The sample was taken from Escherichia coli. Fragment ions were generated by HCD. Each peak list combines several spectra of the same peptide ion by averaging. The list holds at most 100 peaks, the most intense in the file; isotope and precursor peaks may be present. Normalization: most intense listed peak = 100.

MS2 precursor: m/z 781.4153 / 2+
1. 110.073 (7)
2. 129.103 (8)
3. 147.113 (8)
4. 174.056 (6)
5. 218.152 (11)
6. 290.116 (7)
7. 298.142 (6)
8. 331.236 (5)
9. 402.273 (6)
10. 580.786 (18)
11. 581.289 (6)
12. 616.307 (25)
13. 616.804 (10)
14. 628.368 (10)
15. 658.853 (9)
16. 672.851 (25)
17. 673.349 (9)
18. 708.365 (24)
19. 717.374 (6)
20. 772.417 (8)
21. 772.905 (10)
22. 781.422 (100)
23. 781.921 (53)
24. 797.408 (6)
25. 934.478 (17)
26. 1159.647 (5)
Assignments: y1 +K = 147.113, y2 +A = 218.152, y3 +L = 331.236, y4 +A = 402.273, y6 +PE = 628.368, y10 = 1159.647, b2 +AW(+31.99) = 290.116, b6 = 797.408, b7 +H = 934.478, b9^2 +PE = 580.786, b10^2 +A = 616.307, b11^2 +L = 672.851, b12^2 +A = 708.365, y1-H2O = 129.103, precursor-H2O^2 = 772.417, precursor-NH3^2 = 772.905, precursor^2 = 781.422, int PEA = 298.142, imm(H) = 110.073, b9^2 iso1 = 581.289, b10^2 iso1 = 616.804, b11^2 iso1 = 673.349, precursor^2 iso1 = 781.921
Suggested sequence: AW(+31.99)LTHRHPEALAK (prob. 0.98)
Molecular formula: C70H108N22O19 | Share of listed intensity explained: 95% | Bond coverage: 8 of 12 | From protein: Catalase-peroxidase (katG, P13029) | Residues: 202-214 | Organism: Escherichia coli